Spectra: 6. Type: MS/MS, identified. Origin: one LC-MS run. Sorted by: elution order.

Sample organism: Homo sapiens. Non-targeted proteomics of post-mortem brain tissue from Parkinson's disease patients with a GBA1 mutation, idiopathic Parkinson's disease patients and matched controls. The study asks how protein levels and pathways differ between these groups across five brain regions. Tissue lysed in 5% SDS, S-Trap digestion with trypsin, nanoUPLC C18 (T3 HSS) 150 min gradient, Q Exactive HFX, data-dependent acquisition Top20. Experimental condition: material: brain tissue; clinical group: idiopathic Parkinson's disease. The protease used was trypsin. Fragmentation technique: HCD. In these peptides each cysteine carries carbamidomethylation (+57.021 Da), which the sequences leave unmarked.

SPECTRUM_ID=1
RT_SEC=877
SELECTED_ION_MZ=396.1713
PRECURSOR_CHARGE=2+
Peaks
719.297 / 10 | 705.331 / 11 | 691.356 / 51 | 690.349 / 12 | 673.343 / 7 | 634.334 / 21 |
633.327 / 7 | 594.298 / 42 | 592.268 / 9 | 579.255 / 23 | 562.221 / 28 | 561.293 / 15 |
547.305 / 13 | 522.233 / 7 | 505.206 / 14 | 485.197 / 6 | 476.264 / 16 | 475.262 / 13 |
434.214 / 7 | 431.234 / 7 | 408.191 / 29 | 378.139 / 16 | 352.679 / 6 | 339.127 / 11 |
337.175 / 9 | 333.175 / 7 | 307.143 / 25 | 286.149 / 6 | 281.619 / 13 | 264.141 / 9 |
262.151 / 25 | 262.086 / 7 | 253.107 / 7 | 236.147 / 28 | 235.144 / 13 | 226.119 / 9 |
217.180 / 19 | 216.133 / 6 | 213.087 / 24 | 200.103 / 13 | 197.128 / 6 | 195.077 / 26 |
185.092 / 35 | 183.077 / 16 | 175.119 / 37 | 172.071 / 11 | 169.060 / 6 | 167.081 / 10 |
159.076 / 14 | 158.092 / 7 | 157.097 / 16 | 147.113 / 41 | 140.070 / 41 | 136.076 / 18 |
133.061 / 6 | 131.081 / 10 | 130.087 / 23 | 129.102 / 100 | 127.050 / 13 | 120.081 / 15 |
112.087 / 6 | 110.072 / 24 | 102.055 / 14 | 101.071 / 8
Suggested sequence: [Gln->pyro-Glu]-QTGNTCK (prob. 99%)
Matched intensity: 35%
Peak annotations:
101.071	imm Q
129.102	y1-H2O
130.087	y1-NH3
147.113	y1
185.092	a2
195.077	b2-H2O
213.087	b2
253.107	y4-NH3(2+)
281.619	y5-NH3(2+)
307.143	y2
408.191	y3
485.197	b5
505.206	y4-NH3
522.233	y4
579.255	y5

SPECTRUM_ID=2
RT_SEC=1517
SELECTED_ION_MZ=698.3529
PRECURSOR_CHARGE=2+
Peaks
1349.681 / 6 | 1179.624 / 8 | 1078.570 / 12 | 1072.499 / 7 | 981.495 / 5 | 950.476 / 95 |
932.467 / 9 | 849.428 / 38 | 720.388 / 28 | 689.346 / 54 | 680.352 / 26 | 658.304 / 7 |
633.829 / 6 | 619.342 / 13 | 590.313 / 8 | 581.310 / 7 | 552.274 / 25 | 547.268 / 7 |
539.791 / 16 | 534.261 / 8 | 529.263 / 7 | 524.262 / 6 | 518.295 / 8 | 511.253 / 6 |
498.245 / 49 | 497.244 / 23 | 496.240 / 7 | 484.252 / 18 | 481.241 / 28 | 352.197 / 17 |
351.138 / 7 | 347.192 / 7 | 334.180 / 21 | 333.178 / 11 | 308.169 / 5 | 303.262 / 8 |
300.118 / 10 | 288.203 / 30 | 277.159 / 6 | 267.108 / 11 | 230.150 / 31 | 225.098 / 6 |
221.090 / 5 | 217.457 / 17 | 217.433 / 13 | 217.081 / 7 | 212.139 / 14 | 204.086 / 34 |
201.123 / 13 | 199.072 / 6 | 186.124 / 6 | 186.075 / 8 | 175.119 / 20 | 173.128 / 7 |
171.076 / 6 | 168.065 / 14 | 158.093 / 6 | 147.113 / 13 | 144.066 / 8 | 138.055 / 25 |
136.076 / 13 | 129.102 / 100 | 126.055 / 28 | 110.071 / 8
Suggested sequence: ESTKTETTTEIR (prob. 99%)
Matched intensity: 37%
Peak annotations:
158.093	y1-NH3
175.119	y1
199.072	b2-H2O
217.081	b2
288.203	y2
300.118	b3-H2O
518.295	y4
529.263	b5-H2O
539.791	y9(2+)
547.268	b5
581.310	y10-H2O(2+)
590.313	y10(2+)
619.342	y5
633.829	y11(2+)
658.304	b6-H2O
689.346	parent-H2O(2+)
720.388	y6
849.428	y7
932.467	y8-H2O
950.476	y8
1078.570	y9
1179.624	y10

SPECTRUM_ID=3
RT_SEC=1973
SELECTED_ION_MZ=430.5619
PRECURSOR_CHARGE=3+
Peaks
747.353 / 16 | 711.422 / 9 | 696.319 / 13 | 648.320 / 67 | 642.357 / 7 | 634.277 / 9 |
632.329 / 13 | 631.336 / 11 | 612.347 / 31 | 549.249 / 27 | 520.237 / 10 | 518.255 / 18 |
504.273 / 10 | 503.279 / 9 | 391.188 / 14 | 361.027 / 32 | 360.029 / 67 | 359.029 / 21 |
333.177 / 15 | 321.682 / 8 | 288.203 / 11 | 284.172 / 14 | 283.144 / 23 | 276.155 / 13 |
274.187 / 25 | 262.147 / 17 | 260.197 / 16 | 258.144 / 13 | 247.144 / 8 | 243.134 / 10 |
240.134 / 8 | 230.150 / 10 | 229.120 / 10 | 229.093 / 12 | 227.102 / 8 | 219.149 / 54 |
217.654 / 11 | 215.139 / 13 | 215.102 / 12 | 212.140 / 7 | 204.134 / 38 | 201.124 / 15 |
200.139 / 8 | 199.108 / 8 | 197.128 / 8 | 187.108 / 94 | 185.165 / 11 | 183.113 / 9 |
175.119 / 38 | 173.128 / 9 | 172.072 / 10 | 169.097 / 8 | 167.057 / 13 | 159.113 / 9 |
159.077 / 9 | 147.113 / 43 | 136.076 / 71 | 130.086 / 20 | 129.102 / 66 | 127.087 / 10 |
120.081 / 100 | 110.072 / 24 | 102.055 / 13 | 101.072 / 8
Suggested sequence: AKEILTNEESR (prob. 90%)
Matched intensity: 9%
Peak annotations:
102.055	imm E
175.119	y1
183.113	b2-NH3
200.139	b2
262.147	y2
391.188	y3
520.237	y4
634.277	y5

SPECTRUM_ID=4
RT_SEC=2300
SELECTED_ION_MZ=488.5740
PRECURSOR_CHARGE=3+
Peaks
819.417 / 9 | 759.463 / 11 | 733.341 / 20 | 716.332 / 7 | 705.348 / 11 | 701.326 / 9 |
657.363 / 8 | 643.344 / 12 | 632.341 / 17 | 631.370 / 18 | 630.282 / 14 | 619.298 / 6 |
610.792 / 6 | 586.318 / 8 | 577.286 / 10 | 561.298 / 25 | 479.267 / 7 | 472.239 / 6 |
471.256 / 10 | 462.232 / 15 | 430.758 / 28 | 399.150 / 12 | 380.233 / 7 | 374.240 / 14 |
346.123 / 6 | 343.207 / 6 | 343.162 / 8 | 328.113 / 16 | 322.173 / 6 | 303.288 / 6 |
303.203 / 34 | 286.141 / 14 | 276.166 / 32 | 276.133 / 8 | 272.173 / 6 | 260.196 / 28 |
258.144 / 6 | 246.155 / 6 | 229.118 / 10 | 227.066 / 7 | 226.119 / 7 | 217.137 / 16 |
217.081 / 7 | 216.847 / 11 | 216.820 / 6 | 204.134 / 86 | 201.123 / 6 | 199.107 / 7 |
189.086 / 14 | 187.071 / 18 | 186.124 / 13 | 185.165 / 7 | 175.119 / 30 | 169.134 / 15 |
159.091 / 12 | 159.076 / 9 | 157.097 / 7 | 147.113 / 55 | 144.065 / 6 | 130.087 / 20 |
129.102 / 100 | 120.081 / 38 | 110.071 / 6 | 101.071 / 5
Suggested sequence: DKDTWIQCNKR (prob. 90%)
Matched intensity: 8%
Peak annotations:
101.071	imm Q
159.091	imm W
175.119	y1
226.119	b2-H2O
577.286	y4
610.792	y9(2+)
705.348	y5

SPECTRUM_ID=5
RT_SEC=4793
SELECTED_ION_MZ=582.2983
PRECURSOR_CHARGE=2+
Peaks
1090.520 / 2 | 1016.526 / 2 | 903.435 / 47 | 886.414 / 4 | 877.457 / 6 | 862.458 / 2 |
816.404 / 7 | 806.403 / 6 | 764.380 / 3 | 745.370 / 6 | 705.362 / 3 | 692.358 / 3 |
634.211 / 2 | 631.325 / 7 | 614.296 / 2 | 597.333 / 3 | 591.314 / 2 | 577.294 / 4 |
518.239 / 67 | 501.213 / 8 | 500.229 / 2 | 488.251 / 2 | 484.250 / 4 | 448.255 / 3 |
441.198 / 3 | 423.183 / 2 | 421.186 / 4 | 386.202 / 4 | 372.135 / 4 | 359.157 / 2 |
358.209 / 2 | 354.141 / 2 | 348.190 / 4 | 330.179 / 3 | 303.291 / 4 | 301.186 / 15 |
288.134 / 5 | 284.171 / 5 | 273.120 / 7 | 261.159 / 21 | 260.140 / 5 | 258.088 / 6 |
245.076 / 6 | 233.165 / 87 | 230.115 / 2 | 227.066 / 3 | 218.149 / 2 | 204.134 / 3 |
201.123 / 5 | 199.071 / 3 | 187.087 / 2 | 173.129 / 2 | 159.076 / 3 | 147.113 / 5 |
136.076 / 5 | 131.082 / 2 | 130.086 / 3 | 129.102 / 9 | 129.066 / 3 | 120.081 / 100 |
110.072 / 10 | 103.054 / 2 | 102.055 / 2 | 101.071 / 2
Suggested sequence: FISANLPCNK (prob. 99%)
Matched intensity: 74%
Peak annotations:
120.081	imm F
129.102	y1-H2O
130.086	y1-NH3
131.082	internal SA-CO
147.113	y1
159.076	internal SA
173.129	internal IS-CO
201.123	internal IS
233.165	a2
261.159	b2
273.120	internal SAN
330.179	b3-H2O
348.190	b3
372.135	internal PCN
386.202	internal ISAN
421.186	y3
500.229	y4-H2O
501.213	y4-NH3
518.239	y4
614.296	y5-NH3
631.325	y5
745.370	y6
816.404	y7
886.414	b8-NH3
903.435	b8
1016.526	y9

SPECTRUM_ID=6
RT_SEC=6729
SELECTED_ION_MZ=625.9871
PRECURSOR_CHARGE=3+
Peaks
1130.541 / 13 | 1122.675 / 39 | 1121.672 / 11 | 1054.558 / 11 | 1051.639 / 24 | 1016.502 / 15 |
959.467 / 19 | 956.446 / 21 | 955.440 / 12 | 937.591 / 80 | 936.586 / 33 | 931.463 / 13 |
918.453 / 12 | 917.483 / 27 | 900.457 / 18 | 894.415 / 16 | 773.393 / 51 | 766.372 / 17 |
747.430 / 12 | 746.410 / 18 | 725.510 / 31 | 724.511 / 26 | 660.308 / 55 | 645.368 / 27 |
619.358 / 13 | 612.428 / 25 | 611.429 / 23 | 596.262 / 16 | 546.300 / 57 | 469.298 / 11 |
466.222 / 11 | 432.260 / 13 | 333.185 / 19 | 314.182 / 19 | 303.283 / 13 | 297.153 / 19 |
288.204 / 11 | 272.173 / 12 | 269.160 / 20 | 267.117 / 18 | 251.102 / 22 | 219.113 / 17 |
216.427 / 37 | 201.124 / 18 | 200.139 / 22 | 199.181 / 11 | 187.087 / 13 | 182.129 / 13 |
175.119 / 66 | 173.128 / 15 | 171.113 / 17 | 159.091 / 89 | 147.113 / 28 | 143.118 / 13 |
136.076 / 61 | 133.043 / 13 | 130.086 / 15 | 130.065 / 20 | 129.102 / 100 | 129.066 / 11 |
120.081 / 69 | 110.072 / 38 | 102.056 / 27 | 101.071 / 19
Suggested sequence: RPQYDIWGNTVNVASR (prob. 99%)
Matched intensity: 35%
Peak annotations:
101.071	imm Q
136.076	imm Y
159.091	imm W
175.119	y1
314.182	y6-H2O(2+)
333.185	y3
432.260	y4
546.300	y5
645.368	y6
660.308	b5
746.410	y7
773.393	b6
900.457	y9-NH3
917.483	y9
959.467	b7
1016.502	b8
1130.541	b9
Probably mixed in: KANPDLPILIR/2 at m/z 625.39, with b2 200.139, y2 288.204, y5 611.429, y6 724.511, y8 936.586, y10 1121.672